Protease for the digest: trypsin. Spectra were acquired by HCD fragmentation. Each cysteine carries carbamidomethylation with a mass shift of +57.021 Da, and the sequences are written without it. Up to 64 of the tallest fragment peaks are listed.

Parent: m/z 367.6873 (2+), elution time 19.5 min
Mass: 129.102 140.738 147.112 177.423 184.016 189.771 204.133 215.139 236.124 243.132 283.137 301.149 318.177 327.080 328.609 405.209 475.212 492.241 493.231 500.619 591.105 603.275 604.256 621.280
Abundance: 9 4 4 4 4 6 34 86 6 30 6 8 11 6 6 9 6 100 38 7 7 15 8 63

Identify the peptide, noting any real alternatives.
LESSNGK (prob. 0.99)

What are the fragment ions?
129.10 -> y1-H2O, 147.11 -> y1, 204.13 -> y2, 215.14 -> a2, 243.13 -> b2, 301.15 -> y3-NH3, 318.18 -> y3, 405.21 -> y4, 475.21 -> y5-NH3, 492.24 -> y5, 603.28 -> y6-H2O, 604.26 -> y6-NH3, 621.28 -> y6

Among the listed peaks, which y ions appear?
y1, y2, y3, y4, y5 and y6.